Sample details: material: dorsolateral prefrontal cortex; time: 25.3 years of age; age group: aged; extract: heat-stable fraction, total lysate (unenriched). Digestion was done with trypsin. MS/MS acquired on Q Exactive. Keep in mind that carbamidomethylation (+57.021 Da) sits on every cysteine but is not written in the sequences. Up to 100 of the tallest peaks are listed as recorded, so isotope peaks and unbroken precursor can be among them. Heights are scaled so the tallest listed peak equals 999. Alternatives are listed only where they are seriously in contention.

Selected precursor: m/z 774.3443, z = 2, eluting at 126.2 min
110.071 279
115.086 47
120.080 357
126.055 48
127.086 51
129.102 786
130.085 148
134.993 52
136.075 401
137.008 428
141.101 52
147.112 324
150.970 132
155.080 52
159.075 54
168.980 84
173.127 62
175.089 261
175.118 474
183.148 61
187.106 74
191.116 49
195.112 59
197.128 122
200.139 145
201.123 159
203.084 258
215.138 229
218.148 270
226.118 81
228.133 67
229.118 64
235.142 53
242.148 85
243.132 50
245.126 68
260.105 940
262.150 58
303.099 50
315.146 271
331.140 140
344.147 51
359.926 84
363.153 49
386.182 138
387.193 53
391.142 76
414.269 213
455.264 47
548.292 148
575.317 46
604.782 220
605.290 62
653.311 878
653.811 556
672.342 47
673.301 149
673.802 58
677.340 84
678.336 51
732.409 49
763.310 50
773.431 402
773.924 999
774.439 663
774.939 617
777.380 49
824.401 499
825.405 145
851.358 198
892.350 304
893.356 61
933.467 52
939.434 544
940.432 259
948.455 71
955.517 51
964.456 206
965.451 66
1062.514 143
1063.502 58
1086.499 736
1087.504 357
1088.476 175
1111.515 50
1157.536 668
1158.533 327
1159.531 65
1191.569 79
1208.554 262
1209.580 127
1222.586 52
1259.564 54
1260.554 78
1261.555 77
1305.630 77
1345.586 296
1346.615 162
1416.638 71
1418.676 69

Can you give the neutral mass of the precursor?
The calculation (m/z − 1.00728) × 2 returns 1546.674 Da.

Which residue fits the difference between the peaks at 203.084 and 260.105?
The step is 57.021; glycine (G) has residue mass 57.021 and matches it.

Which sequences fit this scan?
1) MAGMAFDFENMKR (confidence 99%)

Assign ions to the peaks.
- imm(F), 120.080
- a2, 175.089
- y1, 175.118
- b2, 203.084
- b3, 260.105
- int. AGMA, 331.140
- b4, 391.142
- y4, 548.292
- y11^2+, 673.301
- y11^2+ iso1, 673.802
- y5, 677.340
- y6, 824.401
- y6 iso1, 825.405
- y7, 939.434
- y7 iso1, 940.432
- y8, 1086.499
- y8 iso1, 1087.504
- y9, 1157.536
- y9 iso1, 1158.533
- y9 iso2, 1159.531
- y11, 1345.586
- y12, 1416.638

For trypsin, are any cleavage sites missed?
Count: 1. Location: after K12.

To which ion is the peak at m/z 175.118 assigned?
The peak at m/z 175.118 is assigned to y1, which represents the last residue (R), charge 1+.

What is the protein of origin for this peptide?
Rab GDP dissociation inhibitor (GDI1, A0A1D5Q262, Macaca mulatta), residues 433 to 445; it is shared, with other genes numbering 1.

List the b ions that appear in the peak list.
b2, b3 and b4.